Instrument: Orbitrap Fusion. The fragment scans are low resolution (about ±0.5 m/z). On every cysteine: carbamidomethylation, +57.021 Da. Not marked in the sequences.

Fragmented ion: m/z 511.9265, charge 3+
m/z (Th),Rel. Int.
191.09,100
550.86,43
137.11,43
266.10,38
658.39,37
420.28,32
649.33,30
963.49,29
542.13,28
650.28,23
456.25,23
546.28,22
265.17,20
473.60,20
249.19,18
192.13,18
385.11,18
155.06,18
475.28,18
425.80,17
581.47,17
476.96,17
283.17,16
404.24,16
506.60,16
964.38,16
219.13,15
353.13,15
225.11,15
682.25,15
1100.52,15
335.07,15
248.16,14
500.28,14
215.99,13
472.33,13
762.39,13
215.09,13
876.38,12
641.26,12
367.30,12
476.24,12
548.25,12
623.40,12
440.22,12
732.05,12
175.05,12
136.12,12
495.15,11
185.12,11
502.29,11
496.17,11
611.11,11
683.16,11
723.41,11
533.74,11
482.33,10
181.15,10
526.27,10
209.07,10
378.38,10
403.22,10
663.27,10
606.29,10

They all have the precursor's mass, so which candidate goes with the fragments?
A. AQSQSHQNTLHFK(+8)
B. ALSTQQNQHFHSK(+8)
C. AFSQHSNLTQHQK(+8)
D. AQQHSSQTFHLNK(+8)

C fits best. For the b and y ions, the match counts are 4 for A, 6 for B, 14 for C and 3 for D.

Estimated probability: 0.99
Fragment matches: y1-H2O = 137.11 | y1 = 155.06 | a2 = 191.09 | b2 = 219.13 | y2-H2O = 265.17 | y2-NH3 = 266.10 | y2 = 283.17 | y3-NH3 = 403.22 | y3 = 420.28 | y8(2+) = 482.33 | y4 = 548.25 | y9(2+) = 550.86 | y5 = 649.33 | y11(2+) = 658.39 | y12(2+) = 732.05 | y6 = 762.39 | y7 = 876.38 | y8 = 963.49 | y8 13C = 964.38 | y9 = 1100.52